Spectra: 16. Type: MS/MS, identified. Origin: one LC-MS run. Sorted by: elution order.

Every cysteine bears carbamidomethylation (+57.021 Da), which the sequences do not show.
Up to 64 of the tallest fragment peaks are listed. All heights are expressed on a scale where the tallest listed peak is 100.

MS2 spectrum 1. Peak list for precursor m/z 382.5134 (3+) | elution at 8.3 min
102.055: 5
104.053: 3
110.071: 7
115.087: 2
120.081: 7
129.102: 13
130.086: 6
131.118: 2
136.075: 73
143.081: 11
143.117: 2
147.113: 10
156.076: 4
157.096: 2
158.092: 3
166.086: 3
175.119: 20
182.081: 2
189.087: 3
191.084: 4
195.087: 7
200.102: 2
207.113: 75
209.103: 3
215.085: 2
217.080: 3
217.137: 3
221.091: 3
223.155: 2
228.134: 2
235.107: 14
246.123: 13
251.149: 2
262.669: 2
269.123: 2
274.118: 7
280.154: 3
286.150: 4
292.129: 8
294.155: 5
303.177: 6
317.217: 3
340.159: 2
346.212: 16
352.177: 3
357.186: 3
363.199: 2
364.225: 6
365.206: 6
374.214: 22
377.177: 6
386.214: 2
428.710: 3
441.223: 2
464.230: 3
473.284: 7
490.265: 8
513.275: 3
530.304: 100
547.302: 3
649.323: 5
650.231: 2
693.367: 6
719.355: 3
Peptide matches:
- SMAHDASEAVK [high]
Matched peaks: 102.06 (E immonium), 104.05 (M immonium), 110.07 (H immonium), 129.10 (y_1-H2O), 130.09 (y_1-NH3), 147.11 (y_1), 191.08 (a_2), 294.16 (y_6-NH3 2+), 317.22 (y_3), 428.71 (y_8 2+), 464.23 (y_9 2+), 719.36 (y_7)

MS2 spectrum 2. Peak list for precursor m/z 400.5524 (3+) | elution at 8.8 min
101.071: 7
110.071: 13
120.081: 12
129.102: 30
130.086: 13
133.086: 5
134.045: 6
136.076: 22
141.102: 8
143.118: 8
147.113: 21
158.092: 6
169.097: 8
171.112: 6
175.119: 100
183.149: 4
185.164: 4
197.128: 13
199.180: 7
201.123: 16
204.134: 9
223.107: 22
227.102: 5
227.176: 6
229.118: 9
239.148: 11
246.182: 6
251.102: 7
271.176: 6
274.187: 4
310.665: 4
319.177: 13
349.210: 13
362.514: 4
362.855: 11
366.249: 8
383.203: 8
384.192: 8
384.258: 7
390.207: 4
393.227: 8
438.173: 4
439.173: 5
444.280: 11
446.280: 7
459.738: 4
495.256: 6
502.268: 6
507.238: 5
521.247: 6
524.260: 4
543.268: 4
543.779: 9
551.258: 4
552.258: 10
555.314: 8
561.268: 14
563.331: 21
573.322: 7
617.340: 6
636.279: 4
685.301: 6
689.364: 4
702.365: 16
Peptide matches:
- LPATQKPMEGK [high]
Matched peaks: 101.07 (Q immonium), 129.10 (y_1-H2O), 130.09 (y_1-NH3), 147.11 (y_1), 183.15 (a_2), 204.13 (y_2), 362.86 (y_10 3+), 459.74 (y_8 2+), 495.26 (y_9 2+), 543.78 (y_10 2+), 561.27 (y_5), 689.36 (y_6)

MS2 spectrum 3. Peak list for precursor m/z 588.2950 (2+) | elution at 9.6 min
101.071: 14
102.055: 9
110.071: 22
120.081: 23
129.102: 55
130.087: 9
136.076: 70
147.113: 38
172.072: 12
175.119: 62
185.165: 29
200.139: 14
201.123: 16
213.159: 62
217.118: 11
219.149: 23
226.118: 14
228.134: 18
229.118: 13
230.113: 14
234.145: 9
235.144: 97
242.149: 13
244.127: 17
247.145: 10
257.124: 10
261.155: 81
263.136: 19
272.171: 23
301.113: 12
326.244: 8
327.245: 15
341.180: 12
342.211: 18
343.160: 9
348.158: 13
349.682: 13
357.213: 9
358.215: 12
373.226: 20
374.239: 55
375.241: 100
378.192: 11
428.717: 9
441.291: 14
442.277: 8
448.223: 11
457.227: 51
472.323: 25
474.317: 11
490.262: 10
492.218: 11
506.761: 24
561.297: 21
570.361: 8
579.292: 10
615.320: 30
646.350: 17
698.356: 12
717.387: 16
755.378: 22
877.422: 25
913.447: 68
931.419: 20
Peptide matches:
- YVGTGHADLSR [very high]
Matched peaks: 110.07 (H immonium), 136.08 (Y immonium), 175.12 (y_1), 201.12 (internal-LS), 229.12 (internal-DL), 235.14 (a_2), 263.14 (b_2), 349.68 (y_6 2+), 378.19 (y_7 2+), 428.72 (y_8 2+), 448.22 (y_9-H2O 2+), 457.23 (y_9 2+), 490.26 (y_4), 506.76 (y_10 2+), 561.30 (y_5), 579.29 (p-H2O 2+), 698.36 (y_6), 755.38 (y_7), 913.45 (y_9)
Probable second peptide in the scan: NGECATELQR/2 at m/z 589.27, with 172.07 (b_2), 301.11 (b_3), 646.35 (y_5), 717.39 (y_6), 877.42 (y_7)

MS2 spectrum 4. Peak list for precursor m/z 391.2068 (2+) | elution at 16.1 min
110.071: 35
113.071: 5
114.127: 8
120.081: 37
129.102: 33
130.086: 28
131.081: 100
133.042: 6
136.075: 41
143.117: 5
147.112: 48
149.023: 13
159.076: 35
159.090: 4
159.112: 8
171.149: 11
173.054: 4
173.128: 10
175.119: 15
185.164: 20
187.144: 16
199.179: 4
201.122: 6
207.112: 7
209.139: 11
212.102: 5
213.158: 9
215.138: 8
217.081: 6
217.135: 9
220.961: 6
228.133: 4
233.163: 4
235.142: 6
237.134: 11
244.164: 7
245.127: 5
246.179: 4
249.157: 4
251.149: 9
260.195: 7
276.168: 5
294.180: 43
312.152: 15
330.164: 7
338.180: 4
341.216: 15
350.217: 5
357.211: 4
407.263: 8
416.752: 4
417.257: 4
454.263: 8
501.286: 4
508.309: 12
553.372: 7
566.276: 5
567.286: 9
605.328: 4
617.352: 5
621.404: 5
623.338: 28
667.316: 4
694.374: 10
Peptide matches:
- SADTIFK [very high]
Matched peaks: 120.08 (F immonium), 129.10 (y_1-H2O), 130.09 (y_1-NH3), 131.08 (a_2), 147.11 (y_1), 159.08 (b_2), 187.14 (internal-TI-CO), 215.14 (internal-TI), 217.08 (internal-DT), 276.17 (y_2-H2O), 294.18 (y_2), 312.15 (internal-DTI-H2O), 330.16 (internal-DTI), 407.26 (y_3), 508.31 (y_4), 605.33 (y_5-H2O), 623.34 (y_5), 694.37 (y_6)

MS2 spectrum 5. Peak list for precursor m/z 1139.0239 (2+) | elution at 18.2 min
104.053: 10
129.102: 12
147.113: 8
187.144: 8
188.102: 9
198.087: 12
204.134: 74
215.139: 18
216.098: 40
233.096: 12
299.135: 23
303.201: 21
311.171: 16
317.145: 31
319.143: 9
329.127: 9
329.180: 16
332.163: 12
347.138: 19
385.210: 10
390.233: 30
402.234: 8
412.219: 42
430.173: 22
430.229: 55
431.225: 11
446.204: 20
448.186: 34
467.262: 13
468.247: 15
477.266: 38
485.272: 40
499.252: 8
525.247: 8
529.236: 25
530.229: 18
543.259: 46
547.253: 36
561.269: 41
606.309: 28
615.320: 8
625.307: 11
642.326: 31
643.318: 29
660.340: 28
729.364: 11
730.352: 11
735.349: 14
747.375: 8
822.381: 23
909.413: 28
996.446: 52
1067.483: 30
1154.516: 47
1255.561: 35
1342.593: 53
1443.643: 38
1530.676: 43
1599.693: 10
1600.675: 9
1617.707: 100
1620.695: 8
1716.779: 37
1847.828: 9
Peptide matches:
- ITNTMVSSTSTSASSSEESSVGK [very high]
Matched peaks: 104.05 (M immonium), 129.10 (y_1-H2O), 147.11 (y_1), 187.14 (a_2), 188.10 (internal-TN-CO), 198.09 (internal-TN-H2O), 204.13 (y_2), 215.14 (b_2), 216.10 (internal-TN), 233.10 (internal-TM), 299.14 (internal-TNT-H2O), 303.20 (y_3), 311.17 (b_3-H2O), 317.15 (internal-TNT), 329.13 (internal-NTM-H2O), 329.18 (b_3), 332.16 (internal-TMV), 347.14 (internal-NTM), 390.23 (y_4), 402.23 (a_4), 412.22 (b_4-H2O), 430.23 (b_4), 446.20 (internal-NTMV), 448.19 (internal-TNTM), 477.27 (y_5), 543.26 (b_5-H2O), 561.27 (b_5), 606.31 (y_6), 642.33 (b_6-H2O), 660.34 (b_6), 729.36 (b_7-H2O), 735.35 (y_7), 747.38 (b_7), 822.38 (y_8), 909.41 (y_9), 996.45 (y_10), 1067.48 (y_11), 1154.52 (y_12), 1255.56 (y_13), 1342.59 (y_14), 1443.64 (y_15), 1530.68 (y_16), 1599.69 (y_17-H2O), 1600.68 (y_17-NH3), 1617.71 (y_17), 1716.78 (y_18), 1847.83 (y_19)

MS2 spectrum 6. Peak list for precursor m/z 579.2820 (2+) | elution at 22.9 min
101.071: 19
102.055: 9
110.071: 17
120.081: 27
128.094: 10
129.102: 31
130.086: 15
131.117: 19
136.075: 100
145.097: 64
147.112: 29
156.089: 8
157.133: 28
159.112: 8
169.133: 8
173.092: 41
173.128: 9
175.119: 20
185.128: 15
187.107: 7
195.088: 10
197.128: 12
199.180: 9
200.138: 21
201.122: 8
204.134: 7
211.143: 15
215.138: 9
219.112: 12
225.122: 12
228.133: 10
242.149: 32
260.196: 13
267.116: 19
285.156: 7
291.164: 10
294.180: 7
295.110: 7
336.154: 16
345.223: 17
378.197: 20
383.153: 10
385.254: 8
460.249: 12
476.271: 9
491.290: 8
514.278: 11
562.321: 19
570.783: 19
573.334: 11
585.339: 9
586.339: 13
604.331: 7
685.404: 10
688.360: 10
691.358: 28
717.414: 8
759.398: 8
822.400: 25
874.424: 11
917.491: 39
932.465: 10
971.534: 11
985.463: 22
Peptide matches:
- TAYMEALSSGK [very high]
Matched peaks: 102.06 (E immonium), 129.10 (y_1-H2O), 130.09 (y_1-NH3), 136.08 (Y immonium), 145.10 (a_2), 147.11 (y_1), 173.09 (b_2), 187.11 (y_2-NH3), 204.13 (y_2), 291.16 (y_3), 336.15 (b_3), 378.20 (y_4), 562.32 (y_6), 691.36 (y_7), 822.40 (y_8), 985.46 (y_9)

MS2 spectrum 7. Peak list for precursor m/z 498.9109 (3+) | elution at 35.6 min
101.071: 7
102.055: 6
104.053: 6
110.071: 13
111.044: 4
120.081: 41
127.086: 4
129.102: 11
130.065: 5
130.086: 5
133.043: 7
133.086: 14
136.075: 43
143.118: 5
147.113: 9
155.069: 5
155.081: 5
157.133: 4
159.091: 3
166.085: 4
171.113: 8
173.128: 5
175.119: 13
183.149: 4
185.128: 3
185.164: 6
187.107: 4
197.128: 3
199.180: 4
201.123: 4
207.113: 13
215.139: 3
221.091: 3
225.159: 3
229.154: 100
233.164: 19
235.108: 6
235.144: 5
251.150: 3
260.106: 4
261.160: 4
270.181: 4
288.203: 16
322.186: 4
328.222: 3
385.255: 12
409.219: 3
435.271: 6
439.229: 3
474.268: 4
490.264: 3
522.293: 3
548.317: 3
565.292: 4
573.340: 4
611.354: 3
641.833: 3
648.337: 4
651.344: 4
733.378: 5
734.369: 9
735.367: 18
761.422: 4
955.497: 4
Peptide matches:
- EAMAHPYFYPIR [high]
Matched peaks: 102.06 (a_1), 104.05 (M immonium), 110.07 (H immonium), 120.08 (F immonium), 136.08 (Y immonium), 175.12 (y_1), 288.20 (y_2), 385.26 (y_3), 548.32 (y_4), 955.50 (y_7)

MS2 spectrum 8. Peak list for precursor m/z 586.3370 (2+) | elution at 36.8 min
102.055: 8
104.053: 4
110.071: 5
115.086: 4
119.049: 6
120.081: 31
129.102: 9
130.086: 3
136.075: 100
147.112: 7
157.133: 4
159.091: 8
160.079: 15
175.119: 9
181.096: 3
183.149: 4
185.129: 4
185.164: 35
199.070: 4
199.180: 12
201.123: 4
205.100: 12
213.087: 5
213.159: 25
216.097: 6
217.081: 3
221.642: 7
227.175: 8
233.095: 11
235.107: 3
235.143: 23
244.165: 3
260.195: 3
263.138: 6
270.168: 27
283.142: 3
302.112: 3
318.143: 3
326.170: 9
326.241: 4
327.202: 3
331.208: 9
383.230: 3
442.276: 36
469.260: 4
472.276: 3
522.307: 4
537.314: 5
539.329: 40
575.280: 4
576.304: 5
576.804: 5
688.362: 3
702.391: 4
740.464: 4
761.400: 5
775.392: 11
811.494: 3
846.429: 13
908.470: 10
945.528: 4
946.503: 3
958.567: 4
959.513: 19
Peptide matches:
- VILASLEDGVR [very high]
Matched peaks: 102.06 (E immonium), 175.12 (y_1), 185.16 (a_2), 213.16 (b_2), 326.24 (b_3), 331.21 (y_3), 575.28 (y_5), 688.36 (y_6), 775.39 (y_7), 846.43 (y_8), 959.51 (y_9)

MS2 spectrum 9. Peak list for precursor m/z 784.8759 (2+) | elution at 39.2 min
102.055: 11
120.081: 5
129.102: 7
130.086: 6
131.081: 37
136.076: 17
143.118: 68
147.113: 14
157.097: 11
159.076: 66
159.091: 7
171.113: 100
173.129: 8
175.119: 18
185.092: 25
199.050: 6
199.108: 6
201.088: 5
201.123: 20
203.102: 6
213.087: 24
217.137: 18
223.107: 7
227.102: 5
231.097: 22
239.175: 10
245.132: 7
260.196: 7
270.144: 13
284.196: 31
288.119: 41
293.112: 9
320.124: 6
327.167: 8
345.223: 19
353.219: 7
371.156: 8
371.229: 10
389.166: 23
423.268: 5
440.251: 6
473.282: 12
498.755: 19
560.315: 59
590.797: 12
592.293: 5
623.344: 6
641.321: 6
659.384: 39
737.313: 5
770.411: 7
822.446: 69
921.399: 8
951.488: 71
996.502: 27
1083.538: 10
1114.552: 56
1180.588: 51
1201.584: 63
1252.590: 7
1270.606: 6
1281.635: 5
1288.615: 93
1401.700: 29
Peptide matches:
- SAETPSPEFAEYIK [very high]
Matched peaks: 102.06 (E immonium), 120.08 (F immonium), 129.10 (y_1-H2O), 130.09 (y_1-NH3), 131.08 (a_2), 136.08 (Y immonium), 147.11 (y_1), 159.08 (b_2), 260.20 (y_2), 288.12 (b_3), 371.16 (b_4-H2O), 389.17 (b_4), 498.76 (y_8 2+), 590.80 (y_10 2+), 623.34 (y_5), 641.32 (y_11 2+), 737.31 (internal-PEFAEY), 770.41 (y_6), 996.50 (y_8), 1083.54 (y_9), 1180.59 (y_10), 1281.64 (y_11)

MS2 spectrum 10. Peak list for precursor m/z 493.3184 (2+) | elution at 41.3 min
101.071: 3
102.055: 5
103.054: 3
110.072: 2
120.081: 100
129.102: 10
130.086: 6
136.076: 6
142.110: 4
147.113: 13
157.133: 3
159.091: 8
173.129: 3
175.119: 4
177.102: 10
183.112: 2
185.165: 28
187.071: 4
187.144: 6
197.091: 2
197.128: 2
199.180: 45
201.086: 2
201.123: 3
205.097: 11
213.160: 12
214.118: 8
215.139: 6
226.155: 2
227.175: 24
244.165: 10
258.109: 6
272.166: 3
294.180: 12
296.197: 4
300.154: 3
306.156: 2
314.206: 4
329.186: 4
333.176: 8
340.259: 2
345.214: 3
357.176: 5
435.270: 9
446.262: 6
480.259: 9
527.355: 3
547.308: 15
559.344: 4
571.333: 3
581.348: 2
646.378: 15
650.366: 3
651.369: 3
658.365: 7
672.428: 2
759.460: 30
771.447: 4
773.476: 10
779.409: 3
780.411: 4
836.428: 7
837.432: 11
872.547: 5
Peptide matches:
- LLLVTLGEK [very high]
Matched peaks: 102.06 (E immonium), 129.10 (y_1-H2O), 130.09 (y_1-NH3), 147.11 (y_1), 199.18 (a_2), 227.18 (b_2), 296.20 (internal-LVT-H2O), 300.15 (internal-LGE), 314.21 (internal-LVT), 333.18 (y_3), 340.26 (b_3), 446.26 (y_4), 547.31 (y_5), 646.38 (y_6), 759.46 (y_7), 872.55 (y_8)
Probable second peptide in the scan: FGEAVWFK/2 at m/z 492.25, with 205.10 (b_2), 294.18 (y_2), 480.26 (y_3), 650.37 (y_5), 779.41 (y_6), 836.43 (y_7)

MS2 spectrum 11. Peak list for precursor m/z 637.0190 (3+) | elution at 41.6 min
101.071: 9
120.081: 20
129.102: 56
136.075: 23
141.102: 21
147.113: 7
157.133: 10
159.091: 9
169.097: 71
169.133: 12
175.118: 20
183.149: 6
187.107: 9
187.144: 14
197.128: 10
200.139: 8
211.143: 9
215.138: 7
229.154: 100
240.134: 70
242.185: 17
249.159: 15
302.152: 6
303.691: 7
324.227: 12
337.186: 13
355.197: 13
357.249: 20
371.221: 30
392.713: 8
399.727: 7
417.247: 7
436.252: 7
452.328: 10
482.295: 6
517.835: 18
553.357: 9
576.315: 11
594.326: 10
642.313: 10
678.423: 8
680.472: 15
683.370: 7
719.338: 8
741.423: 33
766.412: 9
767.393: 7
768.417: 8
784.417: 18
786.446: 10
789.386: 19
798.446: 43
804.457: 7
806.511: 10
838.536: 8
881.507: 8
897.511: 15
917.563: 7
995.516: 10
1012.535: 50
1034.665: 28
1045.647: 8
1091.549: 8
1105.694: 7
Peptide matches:
- KLEPTNTIDVGPNLLER [very high]
Matched peaks: 175.12 (y_1), 242.19 (b_2), 371.22 (y_6 2+), 392.71 (b_7 2+), 399.73 (y_7 2+), 417.25 (y_3), 642.31 (internal-PTNTID), 683.37 (b_6), 741.42 (y_6), 766.41 (b_7-H2O), 767.39 (b_7-NH3), 784.42 (b_7), 798.45 (y_7), 897.51 (b_8), 995.52 (b_9-NH3), 1012.54 (b_9)

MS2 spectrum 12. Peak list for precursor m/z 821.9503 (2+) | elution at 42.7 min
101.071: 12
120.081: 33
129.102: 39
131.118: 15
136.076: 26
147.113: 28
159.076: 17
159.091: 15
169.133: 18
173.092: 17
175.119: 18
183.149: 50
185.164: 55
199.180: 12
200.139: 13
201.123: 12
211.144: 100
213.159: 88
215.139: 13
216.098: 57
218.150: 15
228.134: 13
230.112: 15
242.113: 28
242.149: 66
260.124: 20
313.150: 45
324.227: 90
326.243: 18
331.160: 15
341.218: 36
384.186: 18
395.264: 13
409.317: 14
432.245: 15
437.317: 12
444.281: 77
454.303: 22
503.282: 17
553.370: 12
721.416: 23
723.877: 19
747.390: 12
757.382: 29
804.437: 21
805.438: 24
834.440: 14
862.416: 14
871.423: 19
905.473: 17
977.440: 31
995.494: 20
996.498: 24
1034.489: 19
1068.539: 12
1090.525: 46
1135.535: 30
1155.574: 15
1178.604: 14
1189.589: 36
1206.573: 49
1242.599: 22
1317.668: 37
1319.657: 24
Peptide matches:
- LVIQVLDDSTDPTVK [very high]
Matched peaks: 101.07 (Q immonium), 129.10 (y_1-H2O), 147.11 (y_1), 185.16 (a_2), 213.16 (b_2), 326.24 (b_3), 341.22 (internal-VIQ), 444.28 (y_4), 454.30 (b_4), 553.37 (b_5), 747.39 (y_7), 862.42 (y_8), 977.44 (y_9), 1090.53 (y_10), 1189.59 (y_11)

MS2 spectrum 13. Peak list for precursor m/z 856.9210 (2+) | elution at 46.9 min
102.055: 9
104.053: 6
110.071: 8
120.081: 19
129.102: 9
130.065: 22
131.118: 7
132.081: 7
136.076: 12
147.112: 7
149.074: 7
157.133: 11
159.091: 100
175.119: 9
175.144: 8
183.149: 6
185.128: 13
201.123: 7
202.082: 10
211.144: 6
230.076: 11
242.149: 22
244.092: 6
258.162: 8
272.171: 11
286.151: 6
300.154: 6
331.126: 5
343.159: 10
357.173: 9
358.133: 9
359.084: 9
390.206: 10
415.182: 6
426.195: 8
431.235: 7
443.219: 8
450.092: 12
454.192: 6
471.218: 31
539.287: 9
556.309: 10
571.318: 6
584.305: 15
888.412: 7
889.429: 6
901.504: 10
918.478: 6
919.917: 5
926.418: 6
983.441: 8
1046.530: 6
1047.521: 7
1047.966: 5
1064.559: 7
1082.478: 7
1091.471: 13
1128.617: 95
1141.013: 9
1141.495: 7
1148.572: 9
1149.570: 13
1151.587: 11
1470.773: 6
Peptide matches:
- LADDFSYADIQVEVK [high]
Matched peaks: 102.06 (E immonium), 120.08 (F immonium), 129.10 (y_1-H2O), 136.08 (Y immonium), 147.11 (y_1), 157.13 (a_2), 185.13 (b_2), 300.15 (b_3), 415.18 (b_4), 901.50 (y_8), 1064.56 (y_9), 1151.59 (y_10)
Probable second peptide in the scan: IQDNIPICAAIISQR/2 at m/z 856.47, with 175.12 (y_1), 242.15 (b_2), 357.17 (b_3), 390.21 (y_3), 471.22 (b_4), 584.31 (b_5), 918.48 (y_8), 1128.62 (y_10), 1470.77 (y_13)

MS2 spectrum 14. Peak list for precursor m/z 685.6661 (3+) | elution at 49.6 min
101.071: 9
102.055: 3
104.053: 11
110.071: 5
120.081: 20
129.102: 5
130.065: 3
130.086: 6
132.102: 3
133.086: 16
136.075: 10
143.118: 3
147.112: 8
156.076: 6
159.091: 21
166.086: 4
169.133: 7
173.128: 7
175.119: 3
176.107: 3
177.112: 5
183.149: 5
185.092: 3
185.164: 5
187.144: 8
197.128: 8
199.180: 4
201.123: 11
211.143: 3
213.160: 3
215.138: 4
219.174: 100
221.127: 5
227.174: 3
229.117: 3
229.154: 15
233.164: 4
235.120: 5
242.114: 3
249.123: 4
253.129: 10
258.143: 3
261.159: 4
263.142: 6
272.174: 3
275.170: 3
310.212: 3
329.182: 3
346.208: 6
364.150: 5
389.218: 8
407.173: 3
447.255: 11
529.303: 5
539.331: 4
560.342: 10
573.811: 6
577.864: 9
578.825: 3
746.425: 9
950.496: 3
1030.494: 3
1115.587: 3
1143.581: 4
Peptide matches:
- FTDLTADETSDLWLTAQK [high]
Matched peaks: 101.07 (Q immonium), 102.06 (E immonium), 120.08 (F immonium), 129.10 (y_1-H2O), 130.09 (y_1-NH3), 147.11 (y_1), 159.09 (W immonium), 221.13 (a_2), 249.12 (b_2), 258.14 (y_2-NH3), 275.17 (y_2), 329.18 (y_3-NH3), 346.21 (y_3), 364.15 (b_3), 447.26 (y_4), 560.34 (y_5), 746.43 (y_6)

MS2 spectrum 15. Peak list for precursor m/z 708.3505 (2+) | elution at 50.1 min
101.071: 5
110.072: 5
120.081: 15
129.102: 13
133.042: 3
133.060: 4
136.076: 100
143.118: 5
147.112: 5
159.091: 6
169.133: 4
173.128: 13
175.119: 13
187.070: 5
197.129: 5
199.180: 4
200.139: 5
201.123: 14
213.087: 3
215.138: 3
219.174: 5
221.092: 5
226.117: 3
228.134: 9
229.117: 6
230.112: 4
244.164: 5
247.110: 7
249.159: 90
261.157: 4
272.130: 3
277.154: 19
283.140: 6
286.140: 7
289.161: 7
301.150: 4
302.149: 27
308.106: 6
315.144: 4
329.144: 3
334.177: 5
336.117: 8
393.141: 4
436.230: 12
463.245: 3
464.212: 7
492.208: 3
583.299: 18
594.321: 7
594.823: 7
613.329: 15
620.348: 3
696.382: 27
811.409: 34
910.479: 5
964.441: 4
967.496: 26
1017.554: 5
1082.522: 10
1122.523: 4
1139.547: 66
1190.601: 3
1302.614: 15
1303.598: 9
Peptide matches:
- IYGDGVDLFFNR [very high]
Matched peaks: 120.08 (F immonium), 136.08 (Y immonium), 175.12 (y_1), 201.12 (internal-DL-CO), 221.09 (internal-YG), 229.12 (internal-DL), 249.16 (a_2), 277.15 (b_2), 289.16 (y_2), 329.14 (internal-GDGV), 334.18 (b_3), 336.12 (internal-YGD), 393.14 (internal-YGDG), 436.23 (y_3), 583.30 (y_4), 696.38 (y_5), 811.41 (y_6), 910.48 (y_7), 967.50 (y_8), 1082.52 (y_9), 1122.52 (y_10-NH3), 1139.55 (y_10), 1302.61 (y_11)

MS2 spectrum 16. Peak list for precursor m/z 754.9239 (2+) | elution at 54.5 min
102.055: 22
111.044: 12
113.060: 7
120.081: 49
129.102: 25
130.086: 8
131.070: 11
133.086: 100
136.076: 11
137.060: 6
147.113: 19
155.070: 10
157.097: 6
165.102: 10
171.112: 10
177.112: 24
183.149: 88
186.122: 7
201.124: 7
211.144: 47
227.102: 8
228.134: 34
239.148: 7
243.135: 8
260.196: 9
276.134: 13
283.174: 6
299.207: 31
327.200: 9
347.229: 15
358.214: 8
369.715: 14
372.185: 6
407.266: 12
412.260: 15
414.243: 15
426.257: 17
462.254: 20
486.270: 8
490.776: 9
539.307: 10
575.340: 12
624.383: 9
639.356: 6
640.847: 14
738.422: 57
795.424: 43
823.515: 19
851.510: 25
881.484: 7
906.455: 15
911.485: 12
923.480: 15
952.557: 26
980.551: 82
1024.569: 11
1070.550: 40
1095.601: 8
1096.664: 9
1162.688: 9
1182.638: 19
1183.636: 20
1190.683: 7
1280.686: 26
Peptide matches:
- IGGVSAIEEFVFLK [very high]
Matched peaks: 102.06 (E immonium), 120.08 (F immonium), 129.10 (y_1-H2O), 130.09 (y_1-NH3), 147.11 (y_1), 171.11 (b_2), 228.13 (b_3), 260.20 (y_2), 299.21 (a_4), 327.20 (b_4), 407.27 (y_3), 539.31 (y_9-H2O 2+), 911.49 (y_7), 1024.57 (y_8), 1095.60 (y_9), 1182.64 (y_10), 1183.64 (y_10 13C)

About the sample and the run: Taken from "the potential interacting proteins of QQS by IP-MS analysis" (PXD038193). The analysed material came from Arabidopsis thaliana. Sample details: material: anthers; time: flower stage 12-15; genotype: QQS overexpression (35S:QQS-Flag); extract: anti-FLAG immunoprecipitation. Digestion was done with trypsin. Mass spectrometer LTQ, fragmentation HCD.